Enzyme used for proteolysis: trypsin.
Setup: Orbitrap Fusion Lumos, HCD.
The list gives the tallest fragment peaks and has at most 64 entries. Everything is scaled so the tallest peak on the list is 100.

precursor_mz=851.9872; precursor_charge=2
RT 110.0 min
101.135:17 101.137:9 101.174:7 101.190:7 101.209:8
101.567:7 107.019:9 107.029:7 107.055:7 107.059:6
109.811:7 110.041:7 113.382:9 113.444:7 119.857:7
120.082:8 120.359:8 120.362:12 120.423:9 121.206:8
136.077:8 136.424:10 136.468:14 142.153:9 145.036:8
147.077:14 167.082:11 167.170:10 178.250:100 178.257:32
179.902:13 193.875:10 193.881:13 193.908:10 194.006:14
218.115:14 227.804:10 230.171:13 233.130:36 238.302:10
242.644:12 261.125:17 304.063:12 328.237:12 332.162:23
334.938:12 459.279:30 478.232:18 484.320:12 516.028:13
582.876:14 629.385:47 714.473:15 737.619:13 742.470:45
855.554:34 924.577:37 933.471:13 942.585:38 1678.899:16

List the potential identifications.
(tmt)-TQIGIISVPSPYAQ
P(correct): 99%

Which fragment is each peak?
136.08 = imm Y, 147.08 = y1, 218.12 = y2, 230.17 = intact tag, 332.16 = int PYA, 459.28 = b2, 478.23 = y4, 629.39 = b4, 714.47 = a5, 742.47 = b5, 855.55 = b6, 924.58 = b7-H2O, 942.59 = b7

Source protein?
Redox-sensing transcriptional repressor Rex (rex, B8FVF9), residues 146 to 159.